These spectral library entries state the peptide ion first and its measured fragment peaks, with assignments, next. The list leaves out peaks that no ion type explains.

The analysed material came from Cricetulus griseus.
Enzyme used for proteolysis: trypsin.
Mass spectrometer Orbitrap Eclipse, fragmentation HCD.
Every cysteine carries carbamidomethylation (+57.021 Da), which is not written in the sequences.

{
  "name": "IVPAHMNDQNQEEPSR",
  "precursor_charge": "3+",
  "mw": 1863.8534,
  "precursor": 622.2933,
  "peak_mz": [175.119, 185.165, 213.160, 306.157, 359.204, 437.197, 488.247, 551.241, 617.290, 666.268, 728.324, 734.302, 742.814, 745.348, 778.331, 817.853, 818.347, 826.859, 859.391, 876.393, 970.423, 987.450, 1102.477, 1216.519, 1347.559],
  "y": [4.1, 56.5, 20.5, 9.5, 27.8, 4.5, 17.2, 3.3, 22.8, 8.6, 2.9, 5.4, 22.7, 9.3, 3.9, 6.8, 26.6, 100.0, 8.3, 3.5, 3.4, 5.9, 3.7, 12.1, 10.1],
  "assignment": ["y(1)", "a(2)", "b(2)", "internal PAH", "y(3)", "internal PAHM", "y(4)", "internal PAHMN", "y(5)", "internal PAHMND", "y(6)-NH3", "y(12)-NH3(2+)", "y(12)(2+)", "y(6)", "y(13)(2+)", "y(14)-H2O(2+)", "y(14)-NH3(2+)", "y(14)(2+)", "y(7)", "y(15)(2+)", "y(8)-NH3", "y(8)", "y(9)", "y(10)", "y(11)"]
}
ID confidence: near certain, 99%

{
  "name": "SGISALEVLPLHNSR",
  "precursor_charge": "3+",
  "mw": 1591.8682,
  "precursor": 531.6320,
  "peak_mz": [159.077, 173.128, 175.119, 185.129, 201.124, 215.139, 229.119, 243.134, 258.145, 272.161, 314.172, 342.203, 345.178, 362.199, 376.194, 398.204, 401.204, 413.240, 418.741, 468.276, 513.254, 523.792, 589.339, 624.858, 626.337, 668.374, 723.391, 836.475, 935.544, 1064.587],
  "y": [3.7, 5.2, 4.6, 5.1, 11.0, 5.3, 6.2, 12.7, 10.4, 7.5, 5.8, 10.9, 4.3, 24.7, 4.5, 3.6, 13.7, 4.6, 10.3, 5.1, 8.3, 5.2, 12.7, 7.0, 4.7, 23.8, 100.0, 29.6, 15.2, 9.6],
  "assignment": ["internal SA", "internal IS-CO", "y(1)", "internal AL", "internal IS", "internal LE-CO", "internal EV", "internal LE", "b(3)", "internal ISA", "internal ALE", "internal LEV", "b(4)", "y(6)(2+)", "y(3)", "b(5)-H2O", "internal SALE", "internal ALEV", "y(7)(2+)", "y(8)(2+)", "y(4)", "y(9)-H2O(2+)", "y(10)(2+)", "y(11)(2+)", "y(5)", "y(12)(2+)", "y(6)", "y(7)", "y(8)", "y(9)"]
}
ID confidence: near certain, 99%

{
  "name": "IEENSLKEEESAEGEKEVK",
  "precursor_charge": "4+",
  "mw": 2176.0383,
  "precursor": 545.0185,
  "peak_mz": [215.140, 231.098, 241.083, 243.135, 246.182, 259.093, 345.196, 445.236, 488.752, 503.320, 553.274, 555.243, 602.632, 645.646, 682.317, 688.661, 689.386, 746.367, 800.417, 802.906, 818.428, 846.422, 889.465, 903.444, 976.496],
  "y": [55.7, 10.3, 9.8, 37.5, 41.2, 10.6, 17.6, 10.2, 18.2, 10.2, 8.8, 9.4, 17.1, 63.1, 16.3, 100.0, 44.5, 26.5, 8.5, 10.9, 39.3, 16.3, 19.0, 22.0, 18.1],
  "assignment": ["a(2)", "internal EE-CO", "internal EE-H2O", "b(2)", "y(2)", "internal EE", "y(6)(2+)", "y(8)(2+)", "y(9)(2+)", "y(4)", "y(10)(2+)", "b(5)-H2O", "y(16)(3+)", "y(17)(3+)", "y(12)(2+)", "y(18)(3+)", "y(6)", "y(13)(2+)", "y(7)-H2O", "y(14)(2+)", "y(7)", "y(15)(2+)", "y(8)", "y(16)(2+)", "y(9)"]
}
ID confidence: near certain, 99%

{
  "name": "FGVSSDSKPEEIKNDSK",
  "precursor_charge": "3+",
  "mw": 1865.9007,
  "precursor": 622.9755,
  "peak_mz": [177.102, 205.097, 216.135, 234.145, 304.166, 373.188, 377.131, 391.199, 463.215, 521.923, 530.271, 554.946, 573.953, 591.311, 594.318, 616.972, 637.834, 695.348, 704.394, 729.858, 730.358, 738.864, 773.374, 782.379, 817.390, 817.891, 822.909, 831.914, 851.419, 851.919, 860.424, 1041.522, 1059.532],
  "y": [6.3, 28.4, 7.5, 19.9, 7.8, 2.9, 4.2, 3.2, 4.8, 4.0, 6.6, 8.2, 4.5, 5.5, 3.2, 3.9, 14.3, 8.7, 2.9, 2.7, 3.3, 26.1, 10.4, 100.0, 9.3, 10.7, 3.1, 21.1, 4.0, 5.6, 39.2, 4.4, 37.3],
  "assignment": ["a(2)", "b(2)", "y(2)-H2O", "y(2)", "b(3)", "b(4)-H2O", "internal SSDS", "b(4)", "y(4)", "y(14)(3+)", "y(9)(2+)", "y(15)(3+)", "y(16)(3+)", "y(5)", "y(10)(2+)", "parent-H2O(3+)", "y(11)(2+)", "y(12)(2+)", "y(6)", "y(13)-H2O(2+)", "y(13)-H2O(2+) M+1", "y(13)(2+)", "y(14)-H2O(2+)", "y(14)(2+)", "b(15)(2+)", "b(15)(2+) M+1", "y(15)-H2O(2+)", "y(15)(2+)", "y(16)-H2O(2+)", "y(16)-NH3(2+)", "y(16)(2+)", "y(9)-H2O", "y(9)"]
}
ID confidence: near certain, 99%